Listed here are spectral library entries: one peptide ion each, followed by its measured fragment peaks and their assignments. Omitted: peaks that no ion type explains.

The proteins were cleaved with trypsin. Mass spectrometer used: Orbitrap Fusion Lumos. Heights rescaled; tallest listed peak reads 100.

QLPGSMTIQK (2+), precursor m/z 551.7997
-----
* 129.102	7 "y1-H2O+"
* 130.086	5 "y1-NH3+"
* 145.061	3 "internal GS"
* 147.113	11 "y1+"
* 214.155	40 "a2+"
* 224.139	10 "b2-H2O+"
* 225.121	3 "b2-NH3+"
* 242.113	2 "internal PGS"
* 242.150	9 "b2+"
* 258.143	4 "y2-NH3+"
* 275.171	4 "y2+"
* 373.153	2 "internal PGSM"
* 388.252	3 "y3+"
* 474.199	6 "internal PGSMT"
* 489.303	4 "y4+"
* 587.286	4 "internal PGSMTI"
* 620.344	2 "y5+"
* 697.330	4 "b7-H2O+"
* 707.373	4 "y6+"
* 715.344	5 "b7+"
* 764.397	16 "y7+"
* 843.435	8 "y8-H2O+"
* 861.448	100 "y8+"
-----
Posterior probability: 0.99

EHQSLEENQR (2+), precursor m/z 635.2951
-----
* 101.070	2 "imm. Q"
* 102.054	3 "a1+"
* 110.071	13 "imm. H"
* 158.091	2 "y1-NH3+"
* 175.119	11 "y1+"
* 239.113	7 "a2+"
* 241.081	3 "internal EE-H2O"
* 249.098	61 "b2-H2O+"
* 259.091	4 "internal EE"
* 266.125	8 "internal HQ"
* 267.108	70 "b2+"
* 286.151	2 "y2-NH3+"
* 303.176	4 "y2+"
* 377.154	18 "b3-H2O+"
* 395.167	18 "b3+"
* 400.194	4 "y3-NH3+"
* 417.218	14 "y3+"
* 464.187	10 "b4-H2O+"
* 482.196	3 "b4+"
* 493.238	2 "y8-H2O++"
* 493.741	2 "y8-H2O++ M+1"
* 546.260	19 "y4+"
* 675.304	25 "y5+"
* 788.388	22 "y6+"
* 875.420	100 "y7+"
* 985.461	9 "y8-H2O+"
* 986.454	40 "y8-NH3+"
* 1003.477	88 "y8+"
* 1140.538	20 "y9+"
-----
Posterior probability: 0.99